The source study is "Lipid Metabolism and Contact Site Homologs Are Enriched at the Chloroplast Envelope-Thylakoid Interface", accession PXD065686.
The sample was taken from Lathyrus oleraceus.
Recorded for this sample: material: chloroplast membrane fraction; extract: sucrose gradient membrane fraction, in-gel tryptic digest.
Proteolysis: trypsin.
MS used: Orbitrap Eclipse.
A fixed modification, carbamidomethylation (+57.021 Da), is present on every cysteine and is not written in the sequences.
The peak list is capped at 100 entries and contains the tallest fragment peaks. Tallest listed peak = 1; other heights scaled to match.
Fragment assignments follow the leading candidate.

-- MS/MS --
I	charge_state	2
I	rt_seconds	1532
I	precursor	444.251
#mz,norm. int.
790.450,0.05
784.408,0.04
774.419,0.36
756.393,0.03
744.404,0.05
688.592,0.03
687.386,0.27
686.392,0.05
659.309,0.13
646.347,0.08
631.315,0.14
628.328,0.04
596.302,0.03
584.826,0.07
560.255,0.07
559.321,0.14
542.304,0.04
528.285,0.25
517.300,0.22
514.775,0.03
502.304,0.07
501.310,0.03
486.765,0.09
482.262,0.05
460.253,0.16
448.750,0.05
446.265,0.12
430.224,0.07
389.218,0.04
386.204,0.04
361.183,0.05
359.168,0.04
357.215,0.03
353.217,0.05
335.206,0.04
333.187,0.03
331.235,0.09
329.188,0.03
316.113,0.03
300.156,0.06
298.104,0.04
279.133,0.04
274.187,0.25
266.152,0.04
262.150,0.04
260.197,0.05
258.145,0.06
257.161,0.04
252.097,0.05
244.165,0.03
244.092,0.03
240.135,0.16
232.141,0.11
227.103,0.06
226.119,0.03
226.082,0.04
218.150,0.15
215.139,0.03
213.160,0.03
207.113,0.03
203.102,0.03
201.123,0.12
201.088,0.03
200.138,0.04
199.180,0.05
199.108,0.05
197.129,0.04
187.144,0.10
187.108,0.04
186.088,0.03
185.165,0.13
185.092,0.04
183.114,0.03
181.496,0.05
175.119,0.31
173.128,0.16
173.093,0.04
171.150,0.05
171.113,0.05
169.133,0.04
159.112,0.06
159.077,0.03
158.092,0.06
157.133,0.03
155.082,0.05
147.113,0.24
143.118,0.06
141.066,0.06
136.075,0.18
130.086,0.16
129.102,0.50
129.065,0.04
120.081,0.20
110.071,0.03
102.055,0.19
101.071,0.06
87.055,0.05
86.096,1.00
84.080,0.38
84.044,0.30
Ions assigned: 84.044 -> imm. Q-NH3, 86.096 -> imm. L/I, 101.071 -> imm. Q, 158.092 -> y(1)-NH3, 173.128 -> a(2), 175.119 -> y(1), 183.114 -> b(2)-H2O, 201.123 -> b(2), 240.135 -> b(3)-H2O, 257.161 -> y(2)-NH3, 258.145 -> b(3), 274.187 -> y(2), 386.204 -> b(4), 389.218 -> y(3), 482.262 -> b(5)-NH3, 502.304 -> y(4), 596.302 -> b(6)-H2O, 687.386 -> y(6), 756.393 -> y(7)-H2O, 774.419 -> y(7)
Peptide call: LSGQIN[Deamidated]VR
Chance of being right: 0.99
Formula: C37H66N12O13 | Calculated monoisotopic mass: 886.4872 Da | Share of listed intensity explained: 36% | Bonds covered: 7 of 7 | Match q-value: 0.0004 | Precursor neutral mass: 886.487 Da | Residues the ladder does not order: none